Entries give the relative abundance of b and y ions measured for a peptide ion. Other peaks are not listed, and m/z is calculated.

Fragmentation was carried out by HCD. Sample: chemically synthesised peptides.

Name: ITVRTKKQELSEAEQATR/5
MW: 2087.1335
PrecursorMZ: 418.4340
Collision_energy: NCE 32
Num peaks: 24
174.106 1 y3(2+)
175.119 50 y1
215.139 11 b2
238.135 2 y4(2+)
276.167 51 y2
347.204 100 y3
428.926 5 b11(3+)
470.309 3 b4
471.940 6 b12(3+)
475.262 46 y4
478.306 2 b8(2+)
495.619 4 b13(3+)
542.827 18 b9(2+)
571.356 3 b5
599.369 21 b10(2+)
604.999 6 b16(3+)
638.681 2 b17(3+)
642.885 20 b11(2+)
699.451 5 b6
707.407 37 b12(2+)
742.925 25 b13(2+)
807.446 2 b14(2+)
827.546 2 b7
1084.647 2 b9

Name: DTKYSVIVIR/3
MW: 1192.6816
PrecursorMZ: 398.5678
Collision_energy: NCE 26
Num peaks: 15
175.119 15 y1
194.139 3 y3(2+)
217.082 2 b2
250.681 6 y4(2+)
288.203 28 y2
345.177 2 b3
387.271 100 y3
489.311 2 y8(2+)
500.355 60 y4
508.240 5 b4
595.272 20 b5
599.424 2 y5
686.456 2 y6
694.341 25 b6
807.425 3 b7

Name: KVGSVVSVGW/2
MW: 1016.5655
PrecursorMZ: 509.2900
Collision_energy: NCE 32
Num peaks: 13
205.097 64 y1
228.171 2 b2
262.119 100 y2
285.192 2 b3
329.200 2 b7(2+)
361.187 4 y3
372.224 2 b4
448.219 2 y4
471.293 13 b5
570.361 19 b6
657.393 25 b7
756.461 25 b8
813.483 23 b9

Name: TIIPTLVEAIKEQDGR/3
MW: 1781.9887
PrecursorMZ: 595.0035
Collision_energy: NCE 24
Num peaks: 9
215.139 34 b2
232.140 4 y2
328.223 9 b3
604.269 1 y5
629.344 1 y11(2+)
679.867 3 y12(2+)
728.394 100 y13(2+)
732.363 1 y6
784.936 45 y14(2+)

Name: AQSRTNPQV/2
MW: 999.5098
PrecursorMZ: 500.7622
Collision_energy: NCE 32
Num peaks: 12
118.086 3 y1
200.103 18 b2
246.145 3 y2
329.667 5 b6(2+)
343.198 22 y3
378.193 16 b7(2+)
442.223 12 b8(2+)
443.236 5 b4
544.284 4 b5
658.327 100 b6
801.421 34 y7
883.438 8 b8

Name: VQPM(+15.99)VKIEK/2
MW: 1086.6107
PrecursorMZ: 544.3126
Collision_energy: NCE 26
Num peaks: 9
147.113 4 y1
228.134 46 b2
430.749 55 y7(2+)
494.778 7 y8(2+)
517.334 1 y4
616.403 1 y5
763.438 2 y6
860.491 100 y7
941.512 2 b8

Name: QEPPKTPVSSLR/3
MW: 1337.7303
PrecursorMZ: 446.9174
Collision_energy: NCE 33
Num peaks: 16
175.119 15 y1
258.108 11 b2
288.203 3 y2
329.698 33 y6(2+)
355.161 2 b3
375.235 12 y3
380.222 5 y7(2+)
444.269 5 y8(2+)
462.267 100 y4
492.795 18 y9(2+)
541.322 64 y10(2+)
561.336 31 y5
658.388 82 y6
759.436 23 y7
887.531 7 y8
984.584 11 y9

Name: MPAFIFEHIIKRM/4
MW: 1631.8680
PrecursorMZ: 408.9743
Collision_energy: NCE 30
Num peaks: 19
229.101 8 b2
300.138 36 b3
306.159 9 y2
358.536 9 y8(3+)
399.244 66 y6(2+)
434.254 20 y3
447.206 25 b4
463.766 33 y7(2+)
501.283 11 y12(3+)
537.300 100 y8(2+)
547.338 57 y4
560.290 6 b5
593.842 32 y9(2+)
660.423 51 y5
667.376 26 y10(2+)
702.895 30 y11(2+)
797.481 23 y6
926.524 9 y7
1073.592 10 y8